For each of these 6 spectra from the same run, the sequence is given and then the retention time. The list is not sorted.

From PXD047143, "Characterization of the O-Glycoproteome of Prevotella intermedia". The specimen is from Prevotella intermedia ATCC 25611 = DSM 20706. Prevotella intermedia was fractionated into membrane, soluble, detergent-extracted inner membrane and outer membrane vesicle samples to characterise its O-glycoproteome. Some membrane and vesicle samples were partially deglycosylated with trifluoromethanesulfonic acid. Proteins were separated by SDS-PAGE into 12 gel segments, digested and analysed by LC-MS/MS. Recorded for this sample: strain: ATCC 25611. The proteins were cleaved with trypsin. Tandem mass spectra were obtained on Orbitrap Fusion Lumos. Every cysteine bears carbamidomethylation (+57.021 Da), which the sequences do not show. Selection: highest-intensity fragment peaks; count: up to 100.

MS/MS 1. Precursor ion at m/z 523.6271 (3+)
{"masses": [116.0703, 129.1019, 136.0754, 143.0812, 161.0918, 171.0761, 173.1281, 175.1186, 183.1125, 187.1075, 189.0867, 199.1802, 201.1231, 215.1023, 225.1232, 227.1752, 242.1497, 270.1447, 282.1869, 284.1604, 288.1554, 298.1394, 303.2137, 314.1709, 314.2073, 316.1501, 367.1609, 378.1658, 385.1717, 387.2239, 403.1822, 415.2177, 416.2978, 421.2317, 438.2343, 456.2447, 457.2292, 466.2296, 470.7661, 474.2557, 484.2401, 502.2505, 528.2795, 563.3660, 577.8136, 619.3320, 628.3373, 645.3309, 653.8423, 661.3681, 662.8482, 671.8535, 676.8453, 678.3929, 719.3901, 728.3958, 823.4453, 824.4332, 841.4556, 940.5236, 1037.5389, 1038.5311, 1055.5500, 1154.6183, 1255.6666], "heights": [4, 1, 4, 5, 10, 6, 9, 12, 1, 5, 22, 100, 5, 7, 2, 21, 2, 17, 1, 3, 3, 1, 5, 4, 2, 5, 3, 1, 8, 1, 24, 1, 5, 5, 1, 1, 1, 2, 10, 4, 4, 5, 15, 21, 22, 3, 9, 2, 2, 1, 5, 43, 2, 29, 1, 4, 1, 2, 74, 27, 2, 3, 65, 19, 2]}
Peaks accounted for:
y1 +R: 175.1186
y2 +K: 303.2137
y3 +L: 416.2978
y4 +F: 563.3660
y4 2+: 282.1869
y5 +D: 678.3929
y6 +Y: 841.4556
y6 2+: 421.2317
y7 +V: 940.5236
y7 2+: 470.7661
y8 +D: 1055.5500
y8 2+: 528.2795
y9 +V: 1154.6183
y9 2+: 577.8136
y10 +T: 1255.6666
y10 2+: 628.3373
y11 2+ +S: 671.8535
y12 2+ +I: 728.3958
b2 +LI: 227.1752
b3 +S: 314.2073
y5-NH3: 661.3681
y6-H2O: 823.4453
y6-NH3: 824.4332
y8-H2O: 1037.5389
y8-NH3: 1038.5311
y10-H2O 2+: 619.3320
y11-H2O 2+: 662.8482
y12-H2O 2+: 719.3901
a2: 199.1802
int ST-CO: 161.0918
int ST-H2O: 171.0761
int IS-CO: 173.1281
int IS-H2O: 183.1125
int VD-CO: 187.1075
int ST: 189.0867
int IS: 201.1231
int VD: 215.1023
int STV-H2O: 270.1447
int STV: 288.1554
int TVD-H2O: 298.1394
int VDV: 314.1709
int TVD: 316.1501
int DVY: 378.1658
int STVD: 403.1822
int TVDV: 415.2177
imm Y: 136.0754
Interpretation: LISTVDVYDFLKR
Match probability: 0.99
Elution time: 48.0 minutes

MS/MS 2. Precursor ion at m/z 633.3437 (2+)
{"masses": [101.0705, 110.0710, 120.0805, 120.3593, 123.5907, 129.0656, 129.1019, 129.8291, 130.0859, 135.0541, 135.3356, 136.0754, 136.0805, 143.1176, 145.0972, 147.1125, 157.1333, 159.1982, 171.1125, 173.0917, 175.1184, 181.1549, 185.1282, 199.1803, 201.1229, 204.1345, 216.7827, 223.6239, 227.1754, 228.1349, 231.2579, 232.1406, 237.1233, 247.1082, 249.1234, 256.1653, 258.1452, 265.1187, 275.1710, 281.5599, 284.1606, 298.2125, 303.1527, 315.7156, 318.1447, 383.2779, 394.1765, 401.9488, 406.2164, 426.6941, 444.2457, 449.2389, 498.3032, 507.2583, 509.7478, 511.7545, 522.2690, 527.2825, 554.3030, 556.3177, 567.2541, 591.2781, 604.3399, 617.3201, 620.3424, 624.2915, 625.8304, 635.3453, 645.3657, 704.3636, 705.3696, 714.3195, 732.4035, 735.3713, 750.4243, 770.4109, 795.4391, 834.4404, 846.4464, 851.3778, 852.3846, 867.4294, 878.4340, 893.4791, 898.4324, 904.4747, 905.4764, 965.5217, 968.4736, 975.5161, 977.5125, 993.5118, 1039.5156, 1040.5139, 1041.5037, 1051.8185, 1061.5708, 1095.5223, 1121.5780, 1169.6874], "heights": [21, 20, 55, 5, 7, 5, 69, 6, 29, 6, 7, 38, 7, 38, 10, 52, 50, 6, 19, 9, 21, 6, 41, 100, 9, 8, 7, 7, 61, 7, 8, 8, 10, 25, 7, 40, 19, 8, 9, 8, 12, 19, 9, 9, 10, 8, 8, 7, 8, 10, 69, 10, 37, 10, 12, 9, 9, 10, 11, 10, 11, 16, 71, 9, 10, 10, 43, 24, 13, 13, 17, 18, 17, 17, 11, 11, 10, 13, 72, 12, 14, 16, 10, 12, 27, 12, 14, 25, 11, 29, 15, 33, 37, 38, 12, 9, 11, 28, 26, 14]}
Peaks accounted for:
y1 +K: 147.1125
y4 +PAE: 444.2457
y5 +M(+15.99): 591.2781
y6 +I: 704.3636
y7 +Y: 867.4294
y8 +T: 968.4736
y9 +A: 1039.5156
b2 +IL: 227.1754
b3 +A: 298.2125
y1-H2O: 129.1019
y1-NH3: 130.0859
y2-H2O: 258.1452
y5-CH4SO: 527.2825
y8-CH4SO: 904.4747
y9-CH4SO: 975.5161
a2: 199.1803
int LATY: 449.2389
imm Y: 136.0754
y8-CH4SO isotope: 905.4764
y9 isotope: 1040.5139
Interpretation: ILATYIM(+15.99)PAEK
Match probability: 0.99
Probably co-isolated: AIAIYDQM(+15.99)VVK (2+, m/z 633.84): b2 185.1282, b3 256.1653, y5 620.3424, y6 735.3713, y7 898.4324
Elution time: 35.3 minutes

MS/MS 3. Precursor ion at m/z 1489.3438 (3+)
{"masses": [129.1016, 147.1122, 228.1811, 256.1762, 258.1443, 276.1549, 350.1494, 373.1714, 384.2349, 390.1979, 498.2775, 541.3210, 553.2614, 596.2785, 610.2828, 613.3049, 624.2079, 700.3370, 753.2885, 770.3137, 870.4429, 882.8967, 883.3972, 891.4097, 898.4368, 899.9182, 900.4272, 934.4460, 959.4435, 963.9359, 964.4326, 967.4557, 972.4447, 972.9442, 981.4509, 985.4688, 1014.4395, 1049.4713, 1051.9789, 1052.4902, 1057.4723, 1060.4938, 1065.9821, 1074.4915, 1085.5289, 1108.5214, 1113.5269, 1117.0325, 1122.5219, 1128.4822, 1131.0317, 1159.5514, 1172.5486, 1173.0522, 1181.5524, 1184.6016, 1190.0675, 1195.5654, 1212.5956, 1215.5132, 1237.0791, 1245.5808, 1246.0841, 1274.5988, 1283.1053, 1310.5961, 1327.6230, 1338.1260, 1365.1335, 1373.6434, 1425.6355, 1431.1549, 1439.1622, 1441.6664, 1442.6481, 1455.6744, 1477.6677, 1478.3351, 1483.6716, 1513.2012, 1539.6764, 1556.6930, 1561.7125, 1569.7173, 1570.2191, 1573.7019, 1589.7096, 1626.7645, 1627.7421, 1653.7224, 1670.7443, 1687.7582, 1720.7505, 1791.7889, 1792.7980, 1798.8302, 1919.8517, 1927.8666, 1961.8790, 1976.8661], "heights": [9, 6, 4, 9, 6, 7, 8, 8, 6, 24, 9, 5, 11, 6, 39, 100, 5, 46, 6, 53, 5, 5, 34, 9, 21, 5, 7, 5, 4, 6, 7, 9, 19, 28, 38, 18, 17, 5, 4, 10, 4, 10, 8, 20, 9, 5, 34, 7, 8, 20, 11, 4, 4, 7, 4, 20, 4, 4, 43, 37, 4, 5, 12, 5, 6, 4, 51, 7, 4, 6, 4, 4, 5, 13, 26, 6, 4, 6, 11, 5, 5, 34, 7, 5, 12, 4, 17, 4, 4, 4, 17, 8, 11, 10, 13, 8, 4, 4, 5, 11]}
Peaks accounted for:
y1 +K: 147.1122
y2 +E: 276.1549
y3 +N: 390.1979
y4 +Y: 553.2614
y5 +G: 610.2828
y6 +C: 770.3137
y7 +L: 883.3972
y8 +M: 1014.4395
y9 +N: 1128.4822
y10 +S: 1215.5132
y12 +NL: 1442.6481
y13 +F: 1589.7096
y14 +M: 1720.7505
y15 +A: 1791.7889
y16 +Q: 1919.8517
y17 +G: 1976.8661
y24 2+: 1455.6744
y26 2+ +ND: 1570.2191
b2 +RV: 256.1762
b4 +GA: 384.2349
b5 +N: 498.2775
b6 +D: 613.3049
b7 +S: 700.3370
b9 +PT: 898.4368
b10 +S: 985.4688
b11 +Q: 1113.5269
b12 +V: 1212.5956
b13 +D: 1327.6230
b14 +N: 1441.6664
b15 +D: 1556.6930
b16 +N: 1670.7443
b17 +K: 1798.8302
b17 2+: 899.9182
b18 +Y: 1961.8790
b18 2+: 981.4509
b19 2+ +W: 1074.4915
b20 2+ +I: 1131.0317
b21 2+ +T: 1181.5524
b22 2+ +Q: 1245.5808
b24 2+ +GQ: 1338.1260
b25 2+ +A: 1373.6434
b26 2+ +M: 1439.1622
b28 2+ +FN: 1569.7173
y1-H2O: 129.1016
y2-H2O: 258.1443
y3-NH3: 373.1714
y6-NH3: 753.2885
b6-NH3: 596.2785
b10-H2O: 967.4557
b12-NH3: 1195.5654
b13-NH3: 1310.5961
b15-NH3: 1539.6764
b16-NH3: 1653.7224
b17-NH3 2+: 891.4097
b18-H2O 2+: 972.4447
b18-NH3 2+: 972.9442
b19-NH3 2+: 1065.9821
b20-NH3 2+: 1122.5219
b21-H2O 2+: 1172.5486
b21-NH3 2+: 1173.0522
b22-NH3 2+: 1237.0791
b25-NH3 2+: 1365.1335
a2: 228.1811
a9: 870.4429
a11: 1085.5289
a12: 1184.6016
parent-NH3 3+: 1483.6716
int YW: 350.1494
b17 2+ isotope: 900.4272
b22 2+ isotope: 1246.0841
y15 isotope: 1792.7980
Interpretation: RVGANDSPTSQVDNDNKYWITQGQAMFNLSNMLCGYNEK
Match probability: 0.99
Elution time: 51.2 minutes

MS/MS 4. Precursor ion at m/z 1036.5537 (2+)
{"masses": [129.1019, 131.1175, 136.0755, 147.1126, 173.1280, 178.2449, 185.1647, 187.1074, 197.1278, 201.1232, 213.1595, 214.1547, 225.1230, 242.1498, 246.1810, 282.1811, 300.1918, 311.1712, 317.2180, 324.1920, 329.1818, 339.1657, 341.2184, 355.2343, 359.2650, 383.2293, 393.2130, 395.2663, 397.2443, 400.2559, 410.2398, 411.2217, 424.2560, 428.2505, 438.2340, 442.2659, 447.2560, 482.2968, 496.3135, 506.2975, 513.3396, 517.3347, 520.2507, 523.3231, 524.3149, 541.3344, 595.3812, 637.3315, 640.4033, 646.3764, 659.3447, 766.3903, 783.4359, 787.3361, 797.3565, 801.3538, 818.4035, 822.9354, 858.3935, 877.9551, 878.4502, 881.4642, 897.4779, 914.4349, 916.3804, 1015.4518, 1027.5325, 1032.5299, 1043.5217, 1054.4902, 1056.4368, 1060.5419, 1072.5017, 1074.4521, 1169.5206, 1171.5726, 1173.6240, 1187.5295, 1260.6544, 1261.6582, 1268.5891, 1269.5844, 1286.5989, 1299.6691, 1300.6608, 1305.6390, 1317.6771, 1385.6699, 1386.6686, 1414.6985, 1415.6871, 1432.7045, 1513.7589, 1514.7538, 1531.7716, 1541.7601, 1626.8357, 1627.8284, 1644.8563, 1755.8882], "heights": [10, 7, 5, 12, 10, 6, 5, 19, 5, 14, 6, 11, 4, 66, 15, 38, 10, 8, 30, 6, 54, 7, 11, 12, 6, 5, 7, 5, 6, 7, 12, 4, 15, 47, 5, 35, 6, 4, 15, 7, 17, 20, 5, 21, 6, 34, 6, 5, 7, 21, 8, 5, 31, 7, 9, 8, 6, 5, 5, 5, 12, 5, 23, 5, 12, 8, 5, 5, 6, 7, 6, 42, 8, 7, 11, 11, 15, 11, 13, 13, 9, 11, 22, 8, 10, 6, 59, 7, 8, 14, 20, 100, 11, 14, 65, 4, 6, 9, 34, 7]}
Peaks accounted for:
y1 +K: 147.1126
y2 +V: 246.1810
y3 +I: 359.2650
y5 +GT: 517.3347
y6 +E: 646.3764
y7 +H: 783.4359
y8 +N: 897.4779
y9 +Y: 1060.5419
y10 +I: 1173.6240
y11 +S: 1260.6544
y12 +G: 1317.6771
y12 2+: 659.3447
y13 +D: 1432.7045
y14 +V: 1531.7716
y14 2+: 766.3903
y15 +L: 1644.8563
y15 2+: 822.9354
b2 +VS: 187.1074
b3 +L: 300.1918
b4 +Q: 428.2505
b5 +L: 541.3344
b6 +V: 640.4033
y1-H2O: 129.1019
y9-NH3: 1043.5217
y12-H2O: 1299.6691
y12-NH3: 1300.6608
y13-H2O: 1414.6985
y13-NH3: 1415.6871
y14-H2O: 1513.7589
y14-NH3: 1514.7538
y15-H2O: 1626.8357
y15-NH3: 1627.8284
y16-NH3: 1755.8882
y16-H2O 2+: 877.9551
y16-NH3 2+: 878.4502
b3-H2O: 282.1811
b4-H2O: 410.2398
b4-NH3: 411.2217
b5-H2O: 523.3231
b9-H2O: 881.4642
a4: 400.2559
a5: 513.3396
int SL-CO: 173.1280
int LV-CO: 185.1647
int SL: 201.1232
int LV: 213.1595
int LQ-CO: 214.1547
int LQ: 242.1498
int SLQ-H2O: 311.1712
int SLQ: 329.1818
int QLV: 341.2184
int LQL: 355.2343
int SLQL: 442.2659
imm Y: 136.0755
y11 isotope: 1261.6582
Interpretation: VSLQLVDGSIYNHEGTIVK
Match probability: 0.99
Elution time: 41.7 minutes

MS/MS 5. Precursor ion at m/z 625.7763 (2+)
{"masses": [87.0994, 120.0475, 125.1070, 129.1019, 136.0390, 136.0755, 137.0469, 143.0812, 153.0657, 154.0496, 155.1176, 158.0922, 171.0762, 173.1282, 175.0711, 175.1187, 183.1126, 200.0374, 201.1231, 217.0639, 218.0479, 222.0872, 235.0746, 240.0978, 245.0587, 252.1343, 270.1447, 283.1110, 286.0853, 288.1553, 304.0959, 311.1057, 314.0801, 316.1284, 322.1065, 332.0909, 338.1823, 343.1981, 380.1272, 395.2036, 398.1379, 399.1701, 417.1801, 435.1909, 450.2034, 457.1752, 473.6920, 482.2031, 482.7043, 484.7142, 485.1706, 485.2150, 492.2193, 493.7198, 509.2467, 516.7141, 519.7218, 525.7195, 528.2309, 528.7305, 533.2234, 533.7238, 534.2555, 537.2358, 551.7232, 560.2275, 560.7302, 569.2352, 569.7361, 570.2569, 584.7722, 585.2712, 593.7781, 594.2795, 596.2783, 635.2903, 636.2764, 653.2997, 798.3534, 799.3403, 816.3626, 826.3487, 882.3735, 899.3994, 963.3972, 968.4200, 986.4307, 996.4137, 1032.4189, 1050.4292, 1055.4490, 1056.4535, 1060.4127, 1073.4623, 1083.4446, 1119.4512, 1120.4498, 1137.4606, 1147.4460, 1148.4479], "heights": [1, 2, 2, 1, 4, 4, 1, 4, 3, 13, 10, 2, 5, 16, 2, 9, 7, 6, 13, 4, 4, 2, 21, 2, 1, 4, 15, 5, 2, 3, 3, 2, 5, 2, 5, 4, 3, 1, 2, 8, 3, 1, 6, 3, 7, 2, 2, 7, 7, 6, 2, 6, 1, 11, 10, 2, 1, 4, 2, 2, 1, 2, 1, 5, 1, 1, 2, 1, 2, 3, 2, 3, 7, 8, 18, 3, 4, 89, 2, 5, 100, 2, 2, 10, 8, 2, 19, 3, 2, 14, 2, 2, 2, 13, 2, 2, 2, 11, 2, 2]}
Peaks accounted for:
y1 +R: 175.1187
y2 +Y: 338.1823
y3 +G: 395.2036
y4 +N: 509.2467
y5 +S: 596.2783
y6 +G: 653.2997
y7 +Y: 816.3626
y8 +M(+15.99): 963.3972
y8 2+: 482.2031
y9 +S: 1050.4292
y9 2+: 525.7195
y10 +S: 1137.4606
y10 2+: 569.2352
b2 +LS: 201.1231
b3 +S: 288.1553
b4 +M(+15.99): 435.1909
y1-NH3: 158.0922
y4-NH3: 492.2193
y6-H2O: 635.2903
y6-NH3: 636.2764
y7-H2O: 798.3534
y7-NH3: 799.3403
y8-CH4SO: 899.3994
y8-CH4SO 2+: 450.2034
y8-NH3 2+: 473.6920
y9-CH4SO: 986.4307
y9-H2O: 1032.4189
y9-CH4SO 2+: 493.7198
y9-H2O 2+: 516.7141
y10-CH4SO: 1073.4623
y10-H2O: 1119.4512
y10-CH4SO 2+: 537.2358
y10-H2O 2+: 560.2275
b2-H2O: 183.1126
b3-H2O: 270.1447
b4-H2O: 417.1801
b5-CH4SO: 534.2555
a2: 173.1282
parent-CH4SO 2+: 593.7781
int SS: 175.0711
int SM(+15.99)-H2O: 217.0639
int SM(+15.99): 235.0746
int M(+15.99)Y-CO: 283.1110
int SSM(+15.99)-H2O: 304.0959
int M(+15.99)Y: 311.1057
int SSM(+15.99): 322.1065
int SM(+15.99)Y-H2O: 380.1272
int SM(+15.99)Y: 398.1379
int SSM(+15.99)Y: 485.1706
imm Y: 136.0755
y8 2+ isotope: 482.7043
y10-H2O 2+ isotope: 560.7302
y10 2+ isotope: 569.7361
parent-CH4SO 2+ isotope: 594.2795
y10-H2O isotope: 1120.4498
Interpretation: LSSM(+15.99)YGSNGYR
Match probability: 0.99
Elution time: 23.8 minutes

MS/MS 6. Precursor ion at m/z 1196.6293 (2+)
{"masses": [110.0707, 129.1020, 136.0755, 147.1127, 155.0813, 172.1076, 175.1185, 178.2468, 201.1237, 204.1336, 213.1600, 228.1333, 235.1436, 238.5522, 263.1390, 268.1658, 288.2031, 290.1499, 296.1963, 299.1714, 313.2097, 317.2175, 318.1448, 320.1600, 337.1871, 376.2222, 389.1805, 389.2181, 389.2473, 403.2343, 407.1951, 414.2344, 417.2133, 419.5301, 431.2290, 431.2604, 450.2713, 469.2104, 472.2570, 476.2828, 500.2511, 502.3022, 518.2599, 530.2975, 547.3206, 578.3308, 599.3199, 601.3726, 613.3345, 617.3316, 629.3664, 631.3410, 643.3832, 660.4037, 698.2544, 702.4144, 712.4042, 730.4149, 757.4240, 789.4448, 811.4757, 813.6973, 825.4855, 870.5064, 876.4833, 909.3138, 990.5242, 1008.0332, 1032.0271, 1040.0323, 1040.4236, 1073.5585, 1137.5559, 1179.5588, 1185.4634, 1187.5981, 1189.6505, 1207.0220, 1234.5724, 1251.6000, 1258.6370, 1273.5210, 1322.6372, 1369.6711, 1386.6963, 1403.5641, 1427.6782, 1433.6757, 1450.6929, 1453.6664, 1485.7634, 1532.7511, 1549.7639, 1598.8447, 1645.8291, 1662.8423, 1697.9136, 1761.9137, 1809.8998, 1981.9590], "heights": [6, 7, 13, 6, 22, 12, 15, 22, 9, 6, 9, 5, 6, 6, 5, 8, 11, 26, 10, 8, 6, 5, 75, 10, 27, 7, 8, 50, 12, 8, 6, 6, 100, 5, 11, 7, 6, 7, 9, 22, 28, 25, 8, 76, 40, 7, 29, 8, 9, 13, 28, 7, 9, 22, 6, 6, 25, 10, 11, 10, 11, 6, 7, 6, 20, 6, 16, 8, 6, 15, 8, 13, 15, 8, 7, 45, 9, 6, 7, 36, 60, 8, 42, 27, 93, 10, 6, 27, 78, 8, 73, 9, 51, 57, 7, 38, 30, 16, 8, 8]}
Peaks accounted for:
y1 +R: 175.1185
y2 +L: 288.2031
y3 +T: 389.2473
y4 +S: 476.2828
y5 +A: 547.3206
y6 +I: 660.4037
y7 +E: 789.4448
y8 +S: 876.4833
y9 +N: 990.5242
y10 +M(+15.99): 1137.5559
y11 +N: 1251.6000
y12 +A: 1322.6372
y13 +Q: 1450.6929
y14 +V: 1549.7639
y15 +L: 1662.8423
y16 +V: 1761.9137
y19 2+ +PGY: 1040.0323
b2 +LS: 201.1237
b6: 631.3410
b7 +V: 730.4149
y5-NH3: 530.2975
y6-NH3: 643.3832
y10-CH4SO: 1073.5585
y11-CH4SO: 1187.5981
y11-NH3: 1234.5724
y12-CH4SO: 1258.6370
y13-CH4SO: 1386.6963
y13-NH3: 1433.6757
y14-CH4SO: 1485.7634
y14-NH3: 1532.7511
y15-CH4SO: 1598.8447
y15-NH3: 1645.8291
y16-CH4SO: 1697.9136
y19-CH4SO 2+: 1008.0332
b3-H2O: 296.1963
b5-H2O: 450.2713
b6-H2O: 613.3345
b7-H2O: 712.4042
b8-H2O: 825.4855
a7: 702.4144
int LPG: 268.1658
int VQA: 299.1714
int PGY: 318.1448
int GYV: 320.1600
int YVL: 376.2222
int PGYV: 417.2133
int LPGY: 431.2290
int PGYVLV: 629.3664
imm Y: 136.0755
Interpretation: LSLPGYVLVQANM(+15.99)NSEIASTLR
Match probability: 0.99
Probably co-isolated: GWDSHDNNLYAELGLQFNLGK (2+, m/z 1196.07): y1 147.1127, y2 204.1336, y3 317.2175, y4 431.2604, y5 578.3308, b6 698.2544, y11 1189.6505, b11 1273.5210
Elution time: 52.0 minutes